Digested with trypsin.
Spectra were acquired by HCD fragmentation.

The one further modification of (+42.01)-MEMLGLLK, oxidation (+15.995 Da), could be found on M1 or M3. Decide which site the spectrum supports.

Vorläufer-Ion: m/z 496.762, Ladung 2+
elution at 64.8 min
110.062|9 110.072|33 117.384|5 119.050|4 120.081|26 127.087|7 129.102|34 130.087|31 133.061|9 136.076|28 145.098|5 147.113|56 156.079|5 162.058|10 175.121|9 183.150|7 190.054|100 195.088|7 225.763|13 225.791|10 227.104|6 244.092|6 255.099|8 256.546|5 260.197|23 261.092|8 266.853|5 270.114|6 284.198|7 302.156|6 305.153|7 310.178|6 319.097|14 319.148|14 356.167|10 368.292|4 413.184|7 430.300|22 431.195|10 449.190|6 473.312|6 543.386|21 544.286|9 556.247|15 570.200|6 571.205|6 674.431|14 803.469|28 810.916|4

Site assignment: M1 ((+42.01)-M(+15.99)EMLGLLK). Localization to M1 is in line with b1 at 190.054, y6 at 674.431 and y7 at 803.469; localization to M3 is not.

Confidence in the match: confident, 99%
Fragment ions: {"y1-H2O": 129.10, "y1-NH3": 130.09, "y1": 147.11, "a1": 162.06, "b1": 190.05, "b2-CH4SO": 255.10, "y2": 260.20, "internal EM": 261.09, "internal LGL": 284.20, "internal MLG": 302.16, "b2": 319.10, "y4": 430.30, "internal EMLG": 431.20, "y5": 543.39, "b5-CH4SO": 556.25, "y6": 674.43, "y7": 803.47}